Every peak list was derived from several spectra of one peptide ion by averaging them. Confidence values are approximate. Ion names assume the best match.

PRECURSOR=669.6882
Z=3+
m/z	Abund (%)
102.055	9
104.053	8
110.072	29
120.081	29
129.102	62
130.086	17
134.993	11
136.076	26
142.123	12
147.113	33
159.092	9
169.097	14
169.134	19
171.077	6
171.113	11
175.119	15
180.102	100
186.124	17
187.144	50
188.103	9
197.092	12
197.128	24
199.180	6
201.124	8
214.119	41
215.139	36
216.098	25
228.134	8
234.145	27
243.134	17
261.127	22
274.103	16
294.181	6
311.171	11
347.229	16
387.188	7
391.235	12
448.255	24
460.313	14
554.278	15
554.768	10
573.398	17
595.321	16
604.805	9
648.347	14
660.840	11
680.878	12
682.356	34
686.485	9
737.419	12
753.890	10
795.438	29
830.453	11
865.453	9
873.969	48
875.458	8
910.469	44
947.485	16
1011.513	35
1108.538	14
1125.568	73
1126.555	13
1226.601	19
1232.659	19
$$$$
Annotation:
| m/z | ion |
|---|---|
| 102.055 | imm E |
| 104.053 | imm M |
| 129.102 | y1-H2O |
| 130.086 | y1-NH3 |
| 147.113 | y1 |
| 197.128 | b2-CH4SO |
| 234.145 | y2 |
| 261.127 | b2 |
| 274.103 | internal SGE |
| 347.229 | y3 |
| 387.188 | internal SGEI |
| 460.313 | y4 |
| 573.398 | y5 |
| 648.347 | precursor-CH4SO+++ |
| 680.878 | y12++ |
| 686.485 | y6 |
| 737.419 | y13++ |
| 830.453 | y15++ |
| 865.453 | y16-NH3++ |
| 873.969 | y16++ |
| 1011.513 | b10-CH4SO |
| 1232.659 | y11 |
Proposed peptide: LM[Oxidation]SGEIKGDQDMILLLSK, 99%
Mods: oxidation on M2
Chemical formula: C86H151N21O29S2
Calculated monoisotopic mass: 2006.0428 Da
Intensity explained: 33%
Backbone bonds with an ion: 11 of 17
Protein: Fumarate and nitrate reduction regulatory protein (fnr, P0A9E5)
Position in protein: 146-163
Order not shown by the fragments: L1-M2, G4-E5, G8-M12

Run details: The sample derives from Escherichia coli. Ion dissociation was performed by HCD.